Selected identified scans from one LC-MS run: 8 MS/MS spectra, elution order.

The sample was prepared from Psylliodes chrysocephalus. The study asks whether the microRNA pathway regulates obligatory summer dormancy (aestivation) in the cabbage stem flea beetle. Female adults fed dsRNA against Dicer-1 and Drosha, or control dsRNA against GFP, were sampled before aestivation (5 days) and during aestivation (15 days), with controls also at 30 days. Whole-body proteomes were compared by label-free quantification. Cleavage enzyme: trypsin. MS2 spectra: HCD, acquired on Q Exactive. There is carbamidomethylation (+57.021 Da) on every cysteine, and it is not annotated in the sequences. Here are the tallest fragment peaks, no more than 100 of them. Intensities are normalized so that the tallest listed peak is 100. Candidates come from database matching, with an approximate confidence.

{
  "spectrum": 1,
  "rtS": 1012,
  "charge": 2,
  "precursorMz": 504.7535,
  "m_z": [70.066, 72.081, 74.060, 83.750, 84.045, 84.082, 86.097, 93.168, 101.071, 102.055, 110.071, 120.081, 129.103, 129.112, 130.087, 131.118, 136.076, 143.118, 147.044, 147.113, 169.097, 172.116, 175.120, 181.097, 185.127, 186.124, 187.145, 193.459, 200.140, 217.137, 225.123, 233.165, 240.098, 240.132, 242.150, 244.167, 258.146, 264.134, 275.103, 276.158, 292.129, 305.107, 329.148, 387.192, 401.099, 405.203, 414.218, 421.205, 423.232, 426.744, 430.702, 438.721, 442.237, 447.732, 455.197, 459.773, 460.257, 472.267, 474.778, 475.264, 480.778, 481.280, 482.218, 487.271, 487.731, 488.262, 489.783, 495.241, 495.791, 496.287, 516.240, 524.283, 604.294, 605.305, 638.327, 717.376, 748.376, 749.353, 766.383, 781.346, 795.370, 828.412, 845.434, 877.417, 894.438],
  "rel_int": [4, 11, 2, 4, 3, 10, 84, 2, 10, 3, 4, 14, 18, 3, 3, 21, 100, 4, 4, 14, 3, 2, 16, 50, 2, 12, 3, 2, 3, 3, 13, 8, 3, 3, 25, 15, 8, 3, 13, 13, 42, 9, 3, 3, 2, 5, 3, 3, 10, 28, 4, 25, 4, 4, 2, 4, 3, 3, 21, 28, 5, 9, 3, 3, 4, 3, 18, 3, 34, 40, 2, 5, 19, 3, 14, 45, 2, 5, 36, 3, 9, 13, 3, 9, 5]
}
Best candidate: YQLAQEEK (99%)
Modified residues: none
Theoretical neutral mass: 1007.4924 Da
What each peak is: {"84.045": "E-18 immonium", "84.082": "K-17 immonium", "86.097": "L/I immonium", "101.071": "Q immonium", "102.055": "E immonium", "129.103": "y1-18", "130.087": "y1-17", "136.076": "Y immonium", "147.113": "y1", "258.146": "y2-18", "264.134": "a2", "275.103": "b2-17", "276.158": "y2", "292.129": "b2", "329.148": "int. AQE", "387.192": "y3-18", "405.203": "y3", "414.218": "y7-18^2", "604.294": "y5", "717.376": "y6", "828.412": "y7-17", "845.434": "y7"}

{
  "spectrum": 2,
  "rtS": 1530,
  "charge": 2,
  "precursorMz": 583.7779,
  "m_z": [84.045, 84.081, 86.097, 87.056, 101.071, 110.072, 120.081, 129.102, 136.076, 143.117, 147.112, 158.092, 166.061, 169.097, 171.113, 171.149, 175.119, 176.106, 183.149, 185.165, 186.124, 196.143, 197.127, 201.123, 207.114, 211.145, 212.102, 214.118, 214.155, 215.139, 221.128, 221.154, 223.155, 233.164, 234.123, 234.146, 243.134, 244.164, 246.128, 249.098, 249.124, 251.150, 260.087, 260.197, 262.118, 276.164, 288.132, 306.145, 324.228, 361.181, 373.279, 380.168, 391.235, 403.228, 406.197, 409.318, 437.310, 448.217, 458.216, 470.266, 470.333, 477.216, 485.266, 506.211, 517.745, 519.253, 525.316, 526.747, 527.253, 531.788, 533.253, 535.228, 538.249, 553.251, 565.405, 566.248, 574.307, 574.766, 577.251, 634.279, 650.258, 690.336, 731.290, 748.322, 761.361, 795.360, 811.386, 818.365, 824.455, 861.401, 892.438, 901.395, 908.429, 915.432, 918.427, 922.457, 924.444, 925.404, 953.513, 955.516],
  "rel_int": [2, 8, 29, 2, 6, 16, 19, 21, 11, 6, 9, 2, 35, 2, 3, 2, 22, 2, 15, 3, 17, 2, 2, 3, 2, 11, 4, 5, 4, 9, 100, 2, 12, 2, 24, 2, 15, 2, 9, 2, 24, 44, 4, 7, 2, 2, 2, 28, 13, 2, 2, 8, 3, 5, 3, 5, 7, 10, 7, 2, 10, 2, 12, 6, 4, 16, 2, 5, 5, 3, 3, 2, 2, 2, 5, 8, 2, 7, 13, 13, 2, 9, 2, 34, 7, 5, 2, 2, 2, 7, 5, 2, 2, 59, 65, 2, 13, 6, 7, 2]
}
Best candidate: TFGLNDASGER (99%)
Modified residues: none
Theoretical neutral mass: 1165.5364 Da
What each peak is: {"84.045": "E-18 immonium", "86.097": "L/I immonium", "87.056": "N immonium", "120.081": "F immonium", "158.092": "y1-17", "175.119": "y1", "221.128": "a2", "249.124": "b2", "288.132": "b3-18", "306.145": "b3", "361.181": "y3", "448.217": "y4", "519.253": "y5", "533.253": "y10^2", "574.766": "precursor-18^2", "634.279": "y6", "731.290": "y7-17", "748.322": "y7", "861.401": "y8", "901.395": "y9-17", "918.427": "y9"}

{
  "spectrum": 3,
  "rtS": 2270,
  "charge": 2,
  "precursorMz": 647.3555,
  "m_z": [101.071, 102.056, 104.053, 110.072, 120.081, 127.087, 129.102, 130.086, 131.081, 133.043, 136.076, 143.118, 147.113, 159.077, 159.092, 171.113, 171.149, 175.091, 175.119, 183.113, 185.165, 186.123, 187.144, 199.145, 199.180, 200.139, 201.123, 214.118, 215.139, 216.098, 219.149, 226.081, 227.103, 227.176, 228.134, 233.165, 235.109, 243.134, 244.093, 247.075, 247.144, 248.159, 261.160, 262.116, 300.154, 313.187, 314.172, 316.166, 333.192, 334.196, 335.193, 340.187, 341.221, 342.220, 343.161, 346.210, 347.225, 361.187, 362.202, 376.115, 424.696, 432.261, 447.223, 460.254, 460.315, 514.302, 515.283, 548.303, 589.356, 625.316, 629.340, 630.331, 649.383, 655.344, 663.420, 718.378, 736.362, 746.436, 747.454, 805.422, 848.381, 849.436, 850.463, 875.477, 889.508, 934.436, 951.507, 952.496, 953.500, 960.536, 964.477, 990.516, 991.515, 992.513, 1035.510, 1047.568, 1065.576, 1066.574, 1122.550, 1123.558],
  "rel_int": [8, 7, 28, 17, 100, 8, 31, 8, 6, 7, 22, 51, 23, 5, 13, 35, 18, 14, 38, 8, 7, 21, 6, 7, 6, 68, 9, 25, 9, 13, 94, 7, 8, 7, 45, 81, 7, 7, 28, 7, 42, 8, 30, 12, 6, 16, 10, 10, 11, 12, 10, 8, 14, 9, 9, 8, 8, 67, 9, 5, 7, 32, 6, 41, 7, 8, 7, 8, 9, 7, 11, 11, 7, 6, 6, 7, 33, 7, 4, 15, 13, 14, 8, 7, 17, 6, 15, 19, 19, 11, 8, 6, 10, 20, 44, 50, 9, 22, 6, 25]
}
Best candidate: VFSASNVELVTK (99%)
Modified residues: none
Theoretical neutral mass: 1292.6976 Da
What each peak is: {"102.056": "E immonium", "120.081": "F immonium", "129.102": "y1-18", "130.086": "y1-17", "147.113": "y1", "219.149": "a2", "247.144": "b2", "248.159": "y2", "316.166": "b3-18", "343.161": "int. NVE", "347.225": "y3", "460.315": "y4", "515.283": "y10-18^2", "589.356": "y5", "960.536": "y9", "1047.568": "y10"}

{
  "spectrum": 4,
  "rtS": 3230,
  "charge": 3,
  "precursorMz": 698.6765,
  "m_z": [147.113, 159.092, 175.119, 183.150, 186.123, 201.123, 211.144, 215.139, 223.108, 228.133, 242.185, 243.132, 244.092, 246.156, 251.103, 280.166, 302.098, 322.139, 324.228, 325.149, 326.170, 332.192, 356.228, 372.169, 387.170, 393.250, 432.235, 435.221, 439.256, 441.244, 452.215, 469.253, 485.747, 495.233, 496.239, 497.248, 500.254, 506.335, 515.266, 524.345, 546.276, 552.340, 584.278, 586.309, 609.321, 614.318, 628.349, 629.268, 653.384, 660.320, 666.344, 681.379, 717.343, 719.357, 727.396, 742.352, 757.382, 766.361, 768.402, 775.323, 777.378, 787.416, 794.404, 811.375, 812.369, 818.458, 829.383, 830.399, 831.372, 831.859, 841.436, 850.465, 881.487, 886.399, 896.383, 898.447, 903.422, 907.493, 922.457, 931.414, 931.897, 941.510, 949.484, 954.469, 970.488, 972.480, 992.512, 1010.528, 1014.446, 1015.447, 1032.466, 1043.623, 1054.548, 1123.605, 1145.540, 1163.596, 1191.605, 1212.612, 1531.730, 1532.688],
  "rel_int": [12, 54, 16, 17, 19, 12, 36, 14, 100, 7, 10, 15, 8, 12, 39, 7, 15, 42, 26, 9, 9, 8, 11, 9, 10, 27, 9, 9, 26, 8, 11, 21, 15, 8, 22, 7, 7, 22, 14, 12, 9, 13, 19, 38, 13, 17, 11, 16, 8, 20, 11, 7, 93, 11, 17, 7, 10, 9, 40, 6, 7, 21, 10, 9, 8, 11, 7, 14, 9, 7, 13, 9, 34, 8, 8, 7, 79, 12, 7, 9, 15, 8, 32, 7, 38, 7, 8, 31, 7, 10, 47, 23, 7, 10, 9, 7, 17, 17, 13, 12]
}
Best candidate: SYALKPGTMIEWGNNWAR (99%)
Modified residues: none
Theoretical neutral mass: 2093.0153 Da
What each peak is: {"159.092": "W immonium", "175.119": "y1", "223.108": "a2", "246.156": "y2", "251.103": "b2", "322.139": "b3", "372.169": "int. NWA", "387.170": "int. PGTM", "432.235": "y3", "435.221": "b4", "452.215": "y7^2", "500.254": "int. PGTMI", "546.276": "y4", "660.320": "y5", "717.343": "y6", "766.361": "y13^2", "830.399": "y14^2", "886.399": "y7-17", "903.422": "y7", "922.457": "y16^2", "949.484": "b9", "1014.446": "y8-18", "1015.447": "y8-17", "1032.466": "y8", "1145.540": "y9", "1191.605": "b11", "1531.730": "y13"}

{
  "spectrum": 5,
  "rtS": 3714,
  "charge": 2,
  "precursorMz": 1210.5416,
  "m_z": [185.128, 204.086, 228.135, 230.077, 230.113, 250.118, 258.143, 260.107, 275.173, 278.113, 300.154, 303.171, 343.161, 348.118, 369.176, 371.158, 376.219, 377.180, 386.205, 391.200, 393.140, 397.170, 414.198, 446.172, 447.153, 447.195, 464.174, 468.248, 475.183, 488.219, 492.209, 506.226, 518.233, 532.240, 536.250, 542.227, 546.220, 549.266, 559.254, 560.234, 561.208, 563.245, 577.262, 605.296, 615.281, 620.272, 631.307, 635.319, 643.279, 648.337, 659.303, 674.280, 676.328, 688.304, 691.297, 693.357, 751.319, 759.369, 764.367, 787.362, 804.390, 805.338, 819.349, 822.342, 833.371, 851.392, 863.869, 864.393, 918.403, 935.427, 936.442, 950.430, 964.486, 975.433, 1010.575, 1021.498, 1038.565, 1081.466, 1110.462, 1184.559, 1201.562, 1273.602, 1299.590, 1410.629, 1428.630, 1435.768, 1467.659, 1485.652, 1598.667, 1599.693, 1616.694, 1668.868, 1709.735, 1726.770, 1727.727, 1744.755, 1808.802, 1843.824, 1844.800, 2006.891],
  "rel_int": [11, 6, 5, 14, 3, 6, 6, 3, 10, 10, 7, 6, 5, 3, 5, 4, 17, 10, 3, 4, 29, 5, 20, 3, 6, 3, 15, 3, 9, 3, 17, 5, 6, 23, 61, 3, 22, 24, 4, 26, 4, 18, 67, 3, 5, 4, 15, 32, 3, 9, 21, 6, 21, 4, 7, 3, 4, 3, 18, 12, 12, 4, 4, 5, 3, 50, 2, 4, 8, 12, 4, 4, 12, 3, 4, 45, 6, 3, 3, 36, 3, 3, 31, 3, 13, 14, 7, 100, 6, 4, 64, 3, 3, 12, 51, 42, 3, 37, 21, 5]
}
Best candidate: AIDNYVQMGEDYGLSEVCTQK (99%)
Modified residues: only the fixed ones
Theoretical neutral mass: 2419.0672 Da
What each peak is: {"185.128": "b2", "228.135": "int. VQ", "230.077": "int. DN", "230.113": "int. TQ", "250.118": "int. NY-28", "258.143": "y2-17", "260.107": "int. QM", "275.173": "y2", "278.113": "int. NY", "300.154": "b3", "343.161": "int. IDN", "376.219": "y3", "377.180": "int. NYV", "386.205": "a4", "391.200": "int. YVQ", "393.140": "int. DNY", "397.170": "b4-17", "414.198": "b4", "446.172": "int. QMGE", "492.209": "int. DNYV", "506.226": "int. IDNY", "518.233": "y4-18", "536.250": "y4", "549.266": "a5", "559.254": "b5-18", "560.234": "b5-17", "577.262": "b5", "635.319": "y5", "648.337": "a6", "659.303": "b6-17", "676.328": "b6", "764.367": "y6", "787.362": "b7-17", "804.390": "b7", "851.392": "y7", "863.869": "y15-18^2", "918.403": "b8-17", "935.427": "b8", "964.486": "y8", "975.433": "b9-17", "1021.498": "y9", "1184.559": "y10", "1299.590": "y11", "1410.629": "y12-18", "1428.630": "y12", "1467.659": "y13-18", "1485.652": "y13", "1598.667": "y14-18", "1616.694": "y14", "1727.727": "y15-17", "1744.755": "y15", "1843.824": "y16", "2006.891": "y17"}

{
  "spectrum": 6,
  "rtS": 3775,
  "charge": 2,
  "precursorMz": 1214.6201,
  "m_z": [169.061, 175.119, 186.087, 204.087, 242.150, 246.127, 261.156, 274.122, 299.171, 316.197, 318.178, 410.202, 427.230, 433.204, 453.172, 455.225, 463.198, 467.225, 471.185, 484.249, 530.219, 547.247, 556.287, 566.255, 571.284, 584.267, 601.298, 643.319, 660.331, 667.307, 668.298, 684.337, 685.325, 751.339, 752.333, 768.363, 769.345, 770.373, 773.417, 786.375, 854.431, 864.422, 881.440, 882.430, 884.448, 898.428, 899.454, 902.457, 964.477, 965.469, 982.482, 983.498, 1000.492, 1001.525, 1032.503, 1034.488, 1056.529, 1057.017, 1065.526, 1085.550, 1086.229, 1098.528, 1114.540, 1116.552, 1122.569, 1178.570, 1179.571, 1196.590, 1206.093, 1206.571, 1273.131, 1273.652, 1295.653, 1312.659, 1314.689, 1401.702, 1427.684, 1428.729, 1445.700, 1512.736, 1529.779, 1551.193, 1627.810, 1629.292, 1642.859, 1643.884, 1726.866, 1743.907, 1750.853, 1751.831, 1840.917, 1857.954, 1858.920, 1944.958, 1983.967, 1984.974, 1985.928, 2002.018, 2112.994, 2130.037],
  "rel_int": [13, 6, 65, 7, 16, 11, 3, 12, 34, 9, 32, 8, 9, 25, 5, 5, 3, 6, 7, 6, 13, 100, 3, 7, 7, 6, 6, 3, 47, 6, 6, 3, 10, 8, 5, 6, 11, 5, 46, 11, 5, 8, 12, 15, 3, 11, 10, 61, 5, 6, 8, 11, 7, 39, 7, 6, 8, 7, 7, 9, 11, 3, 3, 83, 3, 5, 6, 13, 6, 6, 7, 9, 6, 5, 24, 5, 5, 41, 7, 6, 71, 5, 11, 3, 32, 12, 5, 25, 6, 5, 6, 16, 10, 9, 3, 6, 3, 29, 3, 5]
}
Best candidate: GQIQGSNTLTNVVDVELINDGNK (99%)
Modified residues: none
Theoretical neutral mass: 2427.2241 Da
What each peak is: {"169.061": "b2-17", "186.087": "b2", "242.150": "int. QI", "261.156": "y2", "299.171": "b3", "318.178": "y3", "410.202": "b4-17", "427.230": "b4", "433.204": "y4", "467.225": "b5-17", "484.249": "b5", "530.219": "y5-17", "547.247": "y5", "571.284": "b6", "660.331": "y6", "667.307": "b7-18", "668.298": "b7-17", "685.325": "b7", "768.363": "b8-18", "769.345": "b8-17", "773.417": "y7", "786.375": "b8", "881.440": "b9-18", "882.430": "b9-17", "884.448": "y8-18", "899.454": "b9", "902.457": "y8", "964.477": "y18-17^2", "982.482": "b10-18", "1000.492": "b10", "1001.525": "y9", "1056.529": "y20-18^2", "1057.017": "y20-17^2", "1065.526": "y20^2", "1098.528": "y10-18", "1114.540": "b11", "1116.552": "y10", "1196.590": "b12-17", "1206.093": "precursor-17^2", "1295.653": "b13-17", "1314.689": "y12", "1428.729": "y13", "1512.736": "y14-17", "1529.779": "y14", "1642.859": "y15", "1726.866": "y16-17", "1743.907": "y16", "1840.917": "y17-17", "1857.954": "y17", "1984.974": "y19-17", "2002.018": "y19"}

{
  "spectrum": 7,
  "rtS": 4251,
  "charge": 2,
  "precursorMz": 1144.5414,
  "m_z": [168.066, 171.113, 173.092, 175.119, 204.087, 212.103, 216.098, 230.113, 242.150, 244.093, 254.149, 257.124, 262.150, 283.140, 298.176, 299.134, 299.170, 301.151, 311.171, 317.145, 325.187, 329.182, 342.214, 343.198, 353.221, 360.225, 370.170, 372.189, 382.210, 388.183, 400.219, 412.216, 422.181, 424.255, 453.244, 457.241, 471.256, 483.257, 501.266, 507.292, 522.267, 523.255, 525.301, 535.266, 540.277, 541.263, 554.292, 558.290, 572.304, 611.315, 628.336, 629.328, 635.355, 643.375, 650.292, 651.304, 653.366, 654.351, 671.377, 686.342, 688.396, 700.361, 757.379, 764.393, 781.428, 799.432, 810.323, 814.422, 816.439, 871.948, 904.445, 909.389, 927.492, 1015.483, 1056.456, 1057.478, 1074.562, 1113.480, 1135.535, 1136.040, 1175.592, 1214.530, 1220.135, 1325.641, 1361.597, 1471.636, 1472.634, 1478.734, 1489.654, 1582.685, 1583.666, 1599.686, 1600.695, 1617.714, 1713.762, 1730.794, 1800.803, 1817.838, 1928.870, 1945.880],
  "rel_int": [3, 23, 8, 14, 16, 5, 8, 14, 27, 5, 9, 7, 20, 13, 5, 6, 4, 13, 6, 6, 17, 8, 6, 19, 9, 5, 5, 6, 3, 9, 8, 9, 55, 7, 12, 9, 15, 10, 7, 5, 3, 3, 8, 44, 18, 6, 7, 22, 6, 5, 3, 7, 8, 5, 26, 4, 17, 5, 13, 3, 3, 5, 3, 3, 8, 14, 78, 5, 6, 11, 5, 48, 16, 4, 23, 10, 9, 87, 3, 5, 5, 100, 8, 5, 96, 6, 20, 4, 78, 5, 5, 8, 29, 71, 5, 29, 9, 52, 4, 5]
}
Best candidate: AVATQSLQQFTGFVCDICSR (99%)
Modified residues: only the fixed ones
Theoretical neutral mass: 2287.0725 Da
What each peak is: {"171.113": "b2", "173.092": "int. AT", "175.119": "y1", "212.103": "int. TQ-18", "216.098": "int. QS", "230.113": "int. TQ", "242.150": "b3", "257.124": "int. QQ", "262.150": "y2", "283.140": "int. ATQ-18", "299.134": "int. TQS-18", "301.151": "int. ATQ", "311.171": "int. QSL-18", "317.145": "int. TQS", "325.187": "b4-18", "329.182": "int. QSL", "343.198": "b4", "388.183": "int. ATQS", "400.219": "int. VATQ", "422.181": "y3", "453.244": "b5-18", "457.241": "int. QSLQ", "471.256": "b5", "535.266": "y4", "540.277": "b6-18", "541.263": "b6-17", "558.290": "b6", "643.375": "a7", "650.292": "y5", "653.366": "b7-18", "654.351": "b7-17", "671.377": "b7", "781.428": "b8-18", "799.432": "b8", "810.323": "y6", "909.389": "y7", "927.492": "b9", "1056.456": "y8", "1074.562": "b10", "1113.480": "y9", "1135.535": "precursor-18^2", "1136.040": "precursor-17^2", "1175.592": "b11", "1214.530": "y10", "1361.597": "y11", "1471.636": "y12-18", "1472.634": "y12-17", "1489.654": "y12", "1599.686": "y13-18", "1600.695": "y13-17", "1617.714": "y13", "1713.762": "y14-17", "1730.794": "y14", "1800.803": "y15-17", "1817.838": "y15", "1928.870": "y16-17", "1945.880": "y16"}

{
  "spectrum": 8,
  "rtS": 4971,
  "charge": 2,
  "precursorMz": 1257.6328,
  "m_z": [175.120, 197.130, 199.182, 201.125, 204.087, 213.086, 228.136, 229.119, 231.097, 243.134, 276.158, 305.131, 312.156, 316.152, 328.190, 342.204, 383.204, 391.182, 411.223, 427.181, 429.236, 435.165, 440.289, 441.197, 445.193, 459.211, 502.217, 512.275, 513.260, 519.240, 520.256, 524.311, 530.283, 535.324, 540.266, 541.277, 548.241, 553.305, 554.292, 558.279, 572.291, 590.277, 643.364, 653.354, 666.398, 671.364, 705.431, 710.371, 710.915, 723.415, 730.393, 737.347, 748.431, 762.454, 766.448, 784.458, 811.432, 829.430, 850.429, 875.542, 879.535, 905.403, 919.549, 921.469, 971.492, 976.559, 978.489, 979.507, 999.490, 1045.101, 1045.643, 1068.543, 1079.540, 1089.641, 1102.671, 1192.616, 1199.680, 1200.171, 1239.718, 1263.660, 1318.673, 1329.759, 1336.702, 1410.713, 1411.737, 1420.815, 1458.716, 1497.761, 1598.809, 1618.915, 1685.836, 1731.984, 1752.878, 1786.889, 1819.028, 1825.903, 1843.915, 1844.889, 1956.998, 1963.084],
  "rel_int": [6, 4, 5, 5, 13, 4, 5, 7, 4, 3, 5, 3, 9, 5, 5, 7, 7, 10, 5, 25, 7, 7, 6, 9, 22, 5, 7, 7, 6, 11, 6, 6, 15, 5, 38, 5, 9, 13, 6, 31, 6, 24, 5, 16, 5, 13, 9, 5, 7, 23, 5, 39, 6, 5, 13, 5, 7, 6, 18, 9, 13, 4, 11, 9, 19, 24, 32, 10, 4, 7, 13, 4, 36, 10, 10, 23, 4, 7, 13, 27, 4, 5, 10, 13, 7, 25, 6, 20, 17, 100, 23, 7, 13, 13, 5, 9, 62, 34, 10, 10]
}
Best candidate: ETVDLIGTSTSFALTGAIFAQDEK (99%)
Modified residues: none
Theoretical neutral mass: 2513.2537 Da
What each peak is: {"201.125": "int. TV", "213.086": "b2-18", "229.119": "int. DL", "231.097": "b2", "276.158": "y2", "312.156": "b3-18", "316.152": "int. TVD", "328.190": "int. VDL", "342.204": "int. DLI", "391.182": "y3", "427.181": "b4-18", "429.236": "int. TVDL", "445.193": "b4", "502.217": "y4-17", "519.240": "y4", "530.283": "a5", "540.266": "b5-18", "558.279": "b5", "590.277": "y5", "643.364": "a6", "653.354": "b6-18", "671.364": "b6", "710.371": "b7-18", "737.347": "y6", "829.430": "b8", "850.429": "y7", "921.469": "y8", "978.489": "y9", "999.490": "b10-18", "1079.540": "y10", "1192.616": "y11", "1263.660": "y12", "1410.713": "y13", "1497.761": "y14", "1598.809": "y15", "1685.836": "y16", "1786.889": "y17", "1825.903": "y18-18", "1843.915": "y18", "1956.998": "y19"}